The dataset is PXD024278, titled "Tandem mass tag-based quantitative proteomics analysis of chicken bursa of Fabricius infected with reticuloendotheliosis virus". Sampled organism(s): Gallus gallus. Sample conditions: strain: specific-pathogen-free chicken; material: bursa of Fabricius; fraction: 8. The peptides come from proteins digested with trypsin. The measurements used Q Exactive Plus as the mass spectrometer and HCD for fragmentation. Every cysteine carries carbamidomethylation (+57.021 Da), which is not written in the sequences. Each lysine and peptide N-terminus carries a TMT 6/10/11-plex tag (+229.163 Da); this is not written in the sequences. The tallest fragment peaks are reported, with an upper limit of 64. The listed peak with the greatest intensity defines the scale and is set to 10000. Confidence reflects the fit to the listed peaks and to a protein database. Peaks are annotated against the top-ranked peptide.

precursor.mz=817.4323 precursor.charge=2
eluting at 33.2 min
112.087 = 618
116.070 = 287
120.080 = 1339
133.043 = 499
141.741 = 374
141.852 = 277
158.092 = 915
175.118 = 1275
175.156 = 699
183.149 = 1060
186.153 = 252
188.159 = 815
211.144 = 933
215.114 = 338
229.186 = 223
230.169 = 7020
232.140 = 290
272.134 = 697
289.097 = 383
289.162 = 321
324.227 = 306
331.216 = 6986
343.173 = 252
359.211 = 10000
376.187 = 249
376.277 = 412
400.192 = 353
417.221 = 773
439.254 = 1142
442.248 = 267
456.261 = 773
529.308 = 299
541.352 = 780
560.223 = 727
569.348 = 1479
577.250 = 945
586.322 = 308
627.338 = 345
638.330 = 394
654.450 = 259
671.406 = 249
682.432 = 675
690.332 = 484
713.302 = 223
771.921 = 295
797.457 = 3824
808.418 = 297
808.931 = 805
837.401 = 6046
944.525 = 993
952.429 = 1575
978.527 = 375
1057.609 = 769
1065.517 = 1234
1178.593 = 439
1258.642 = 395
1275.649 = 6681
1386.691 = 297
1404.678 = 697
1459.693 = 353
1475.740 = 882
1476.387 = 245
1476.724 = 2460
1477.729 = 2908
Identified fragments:
m/z 175.12: y1 +R
m/z 232.14: y2 +G
m/z 289.16: y3 +G
m/z 417.22: y5 +GA
m/z 577.25: y6 +C
m/z 690.33: y7 +L
m/z 837.40: y8 +F
m/z 952.43: y9 +D
m/z 1065.52: y10 +L
m/z 1178.59: y11 +L
m/z 1275.65: y12 +P
m/z 638.33: y12^2
m/z 359.21: b1 +E
m/z 456.26: b2 +P
m/z 569.35: b3 +L
m/z 682.43: b4 +L
m/z 797.46: b5 +D
m/z 944.53: b6 +F
m/z 1057.61: b7 +L
m/z 158.09: y1-NH3
m/z 215.11: y2-NH3
m/z 272.13: y3-NH3
m/z 343.17: y4-NH3
m/z 400.19: y5-NH3
m/z 560.22: y6-NH3
m/z 331.22: a1
m/z 541.35: a3
m/z 808.42: precursor-H2O^2
m/z 183.15: int PL-CO
m/z 211.14: int PL
m/z 289.10: int CGA
m/z 324.23: int PLL
m/z 376.19: int LDF
m/z 439.25: int PLLD
m/z 586.32: int PLLDF
m/z 112.09: immonium R-NH3
m/z 120.08: immonium F
m/z 133.04: immonium C(cam)
m/z 230.17: tag ion
Assignment: EPLLDFLCGAGGR
Estimated confidence: 99%
Chemical formula: C69[13C]4H117N18[15N]O21S
Calculated monoisotopic mass: 1632.8497 Da
Mass error: +0.2 ppm
Protein: Tyrosine--tRNA ligase (YARS2, A0A8V0YBV3)
Residues: 187-199
Organism: Gallus gallus